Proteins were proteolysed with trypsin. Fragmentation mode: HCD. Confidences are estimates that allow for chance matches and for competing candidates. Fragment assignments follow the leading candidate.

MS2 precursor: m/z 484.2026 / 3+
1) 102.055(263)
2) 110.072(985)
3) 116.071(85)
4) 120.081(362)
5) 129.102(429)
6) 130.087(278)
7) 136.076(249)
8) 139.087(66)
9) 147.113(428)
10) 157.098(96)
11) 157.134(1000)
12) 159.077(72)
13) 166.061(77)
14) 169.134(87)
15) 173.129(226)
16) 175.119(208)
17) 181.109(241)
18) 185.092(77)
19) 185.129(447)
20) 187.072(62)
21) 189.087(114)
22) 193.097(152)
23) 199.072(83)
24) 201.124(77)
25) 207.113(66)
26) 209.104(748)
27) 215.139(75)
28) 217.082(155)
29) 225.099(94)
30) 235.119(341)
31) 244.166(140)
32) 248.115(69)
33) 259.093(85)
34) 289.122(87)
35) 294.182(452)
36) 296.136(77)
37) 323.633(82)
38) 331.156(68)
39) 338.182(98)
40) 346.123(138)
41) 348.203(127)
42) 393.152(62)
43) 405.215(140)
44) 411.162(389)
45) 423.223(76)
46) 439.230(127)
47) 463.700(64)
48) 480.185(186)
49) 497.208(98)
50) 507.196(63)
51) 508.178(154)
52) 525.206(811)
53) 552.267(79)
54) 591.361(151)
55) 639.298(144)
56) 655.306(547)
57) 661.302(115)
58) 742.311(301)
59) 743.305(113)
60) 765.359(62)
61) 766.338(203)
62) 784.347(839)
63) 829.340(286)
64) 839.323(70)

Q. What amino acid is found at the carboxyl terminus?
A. Lysine, written K.

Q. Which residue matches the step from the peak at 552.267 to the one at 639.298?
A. The interval measures 87.031 and matches serine (S), residue mass 87.032.

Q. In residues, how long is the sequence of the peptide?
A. Residue count: 13.

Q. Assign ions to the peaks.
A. 147.113 y1 +K, 294.182 y2 +F, 423.223 y3 +E, 552.267 y4 +E, 639.298 y5 +S, 742.311 y6 +C, 829.340 y7 +S, 463.700 y8^2 +P, 209.104 b2 +HA, 296.136 b3 +S, 411.162 b4 +D, 525.206 b5 +N, 129.102 y1-H2O, 130.087 y1-NH3, 405.215 y3-H2O, 393.152 b4-H2O, 507.196 b5-H2O, 508.178 b5-NH3, 181.109 a2, 497.208 a5, 157.098 internal PS-CO, 159.077 internal AS, 185.092 internal PS, 189.087 internal SE-CO, 199.072 internal SE-H2O, 217.082 internal SE, 259.093 internal EE, 346.123 internal SEE, 102.055 Imm-E, 110.072 Imm-H, 120.081 Imm-F

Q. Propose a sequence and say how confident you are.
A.
1. HASDNPSCSEEFK, 99%

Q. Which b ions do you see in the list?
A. b2, b3, b4 and b5.

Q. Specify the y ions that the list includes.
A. y1, y2, y3, y4, y5, y6, y7 and y8.